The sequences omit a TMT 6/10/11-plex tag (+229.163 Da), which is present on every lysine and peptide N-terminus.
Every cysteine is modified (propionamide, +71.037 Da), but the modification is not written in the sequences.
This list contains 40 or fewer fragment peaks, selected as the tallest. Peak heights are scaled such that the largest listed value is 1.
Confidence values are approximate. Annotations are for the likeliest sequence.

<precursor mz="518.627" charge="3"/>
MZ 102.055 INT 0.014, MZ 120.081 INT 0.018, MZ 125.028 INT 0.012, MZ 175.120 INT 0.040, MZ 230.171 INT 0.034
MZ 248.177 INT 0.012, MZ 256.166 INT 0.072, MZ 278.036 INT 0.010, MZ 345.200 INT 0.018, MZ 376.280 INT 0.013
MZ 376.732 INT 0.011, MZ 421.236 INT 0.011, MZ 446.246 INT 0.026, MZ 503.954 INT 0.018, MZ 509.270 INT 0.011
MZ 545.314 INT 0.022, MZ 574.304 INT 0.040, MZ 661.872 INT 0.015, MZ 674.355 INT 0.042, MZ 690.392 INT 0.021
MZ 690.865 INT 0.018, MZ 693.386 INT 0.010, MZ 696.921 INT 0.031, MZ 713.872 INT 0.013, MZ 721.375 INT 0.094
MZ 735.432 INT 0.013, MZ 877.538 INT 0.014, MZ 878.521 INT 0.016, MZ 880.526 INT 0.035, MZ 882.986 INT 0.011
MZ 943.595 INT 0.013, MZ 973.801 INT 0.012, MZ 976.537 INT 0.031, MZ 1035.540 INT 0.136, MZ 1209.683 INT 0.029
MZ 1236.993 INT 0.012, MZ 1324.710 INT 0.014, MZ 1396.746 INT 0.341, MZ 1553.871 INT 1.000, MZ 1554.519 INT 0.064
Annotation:
m/z 175.120: y1
m/z 376.732: y4^2
m/z 880.526: y5
m/z 1209.683: y8
m/z 345.200: b1
m/z 446.246: b2
m/z 545.314: b3
m/z 674.355: b4
m/z 661.872: b7^2
m/z 690.392: b8^2
m/z 735.432: y4-NH3
m/z 1553.871: precursor
m/z 102.055: E immonium
m/z 230.171: cleaved tag
ID: DTVEQYKGR (90%)
Elemental formula: C62[13C]8H114N16[15N]2O21
Cleavages seen: 7 of 8
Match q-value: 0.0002
Order not shown by the fragments: Y6-K7

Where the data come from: This one is from Mus musculus. Recorded for this sample: material: brain myelin; mixed conditions: wild type and FA2H knockout at 6, 13 and 17 months. Protein cleavage by trypsin. Acquisition instrument: LTQ Orbitrap Velos. The software merged each recognised isotope cluster into one peak at charge 1.